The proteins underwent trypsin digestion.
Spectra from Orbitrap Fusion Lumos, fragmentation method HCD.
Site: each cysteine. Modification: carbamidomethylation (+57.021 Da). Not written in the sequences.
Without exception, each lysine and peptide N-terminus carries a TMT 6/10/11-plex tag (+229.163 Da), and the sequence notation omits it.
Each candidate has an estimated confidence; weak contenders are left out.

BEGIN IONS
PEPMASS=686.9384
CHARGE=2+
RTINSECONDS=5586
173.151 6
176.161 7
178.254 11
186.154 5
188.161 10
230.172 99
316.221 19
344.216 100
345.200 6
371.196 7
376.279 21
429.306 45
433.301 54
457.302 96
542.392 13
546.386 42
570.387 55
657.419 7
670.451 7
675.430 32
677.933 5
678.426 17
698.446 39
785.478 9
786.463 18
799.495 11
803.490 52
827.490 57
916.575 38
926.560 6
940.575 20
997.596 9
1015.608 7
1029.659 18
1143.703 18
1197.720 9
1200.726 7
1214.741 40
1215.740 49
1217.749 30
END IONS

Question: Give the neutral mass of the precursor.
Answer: Result 1371.862 Da; calc: (m/z − 1.00728) × 2.

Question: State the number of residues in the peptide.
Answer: 8 amino acid residues.

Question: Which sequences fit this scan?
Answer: NLIQELGK
How sure: very strong

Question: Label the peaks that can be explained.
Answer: 376.279 (y1), 433.301 (y2), 546.386 (y3), 675.430 (y4), 803.490 (y5), 916.575 (y6), 1029.659 (y7), 344.216 (b1), 457.302 (b2), 570.387 (b3), 698.446 (b4), 827.490 (b5), 940.575 (b6), 997.596 (b7), 657.419 (y4-H2O), 785.478 (y5-H2O), 786.463 (y5-NH3), 316.221 (a1), 429.306 (a2), 542.392 (a3), 670.451 (a4), 799.495 (a5), 677.933 (p-H2O++), 678.426 (p-NH3++), 371.196 (int(IQE)), 230.172 (cleaved tag)

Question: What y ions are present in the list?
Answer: y1, y2, y3, y4, y5, y6 and y7.